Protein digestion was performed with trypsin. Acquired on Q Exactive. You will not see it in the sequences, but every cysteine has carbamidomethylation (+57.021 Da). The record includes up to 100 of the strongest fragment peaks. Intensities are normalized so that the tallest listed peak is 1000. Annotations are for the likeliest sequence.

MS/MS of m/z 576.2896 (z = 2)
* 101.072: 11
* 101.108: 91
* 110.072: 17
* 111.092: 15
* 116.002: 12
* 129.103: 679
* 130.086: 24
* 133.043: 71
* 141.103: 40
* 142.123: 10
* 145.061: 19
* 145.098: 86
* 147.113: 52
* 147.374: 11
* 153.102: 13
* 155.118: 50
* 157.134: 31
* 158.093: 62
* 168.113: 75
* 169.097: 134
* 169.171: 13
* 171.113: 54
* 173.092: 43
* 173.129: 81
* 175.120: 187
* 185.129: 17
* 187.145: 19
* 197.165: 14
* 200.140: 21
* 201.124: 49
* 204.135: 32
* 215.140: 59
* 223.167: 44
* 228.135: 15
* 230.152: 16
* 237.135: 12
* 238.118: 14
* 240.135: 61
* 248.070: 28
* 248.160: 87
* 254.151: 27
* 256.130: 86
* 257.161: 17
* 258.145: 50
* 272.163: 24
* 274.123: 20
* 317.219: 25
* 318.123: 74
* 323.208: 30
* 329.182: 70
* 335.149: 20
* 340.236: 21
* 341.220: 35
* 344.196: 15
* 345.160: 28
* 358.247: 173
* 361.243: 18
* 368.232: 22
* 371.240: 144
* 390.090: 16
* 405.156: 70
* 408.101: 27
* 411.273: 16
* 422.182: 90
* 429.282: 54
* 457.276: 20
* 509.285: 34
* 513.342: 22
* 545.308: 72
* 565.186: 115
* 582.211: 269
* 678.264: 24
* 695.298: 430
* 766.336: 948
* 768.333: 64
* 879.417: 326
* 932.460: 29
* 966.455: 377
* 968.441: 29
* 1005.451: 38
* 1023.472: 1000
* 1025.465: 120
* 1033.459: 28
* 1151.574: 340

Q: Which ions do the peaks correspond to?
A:
* 101.108 = a1
* 133.043 = Imm-C(cam)
* 145.061 = int(GS)
* 157.134 = int(IA-CO)
* 158.093 = y1-NH3
* 168.113 = b2-H2O
* 169.097 = b2-NH3
* 173.129 = int(SI-CO)
* 175.120 = y1
* 185.129 = int(IA)
* 201.124 = int(SI)
* 240.135 = int(GSI-H2O)
* 248.070 = int(CS)
* 254.151 = int(SIA-H2O)
* 256.130 = b3-NH3
* 258.145 = int(GSI)
* 272.163 = int(SIA)
* 274.123 = int(LC)
* 318.123 = y2-NH3
* 329.182 = int(GSIA)
* 335.149 = y2
* 345.160 = int(ALC)
* 368.232 = b4-H2O
* 390.090 = int(CSC-H2O)
* 405.156 = y3-NH3
* 408.101 = int(CSC)
* 422.182 = y3
* 429.282 = a5
* 457.276 = b5
* 565.186 = y4-NH3
* 582.211 = y4
* 678.264 = y5-NH3
* 695.298 = y5
* 766.336 = y6
* 879.417 = y7
* 966.455 = y8
* 1005.451 = y9-H2O
* 1023.472 = y9
* 1151.574 = prec

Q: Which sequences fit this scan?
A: {"KGSIALCSCR": "near certain, 99%"}

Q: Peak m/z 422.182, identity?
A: The identity of the m/z 422.182 peak is y3: the last 3 residues (SCR), charge 1+.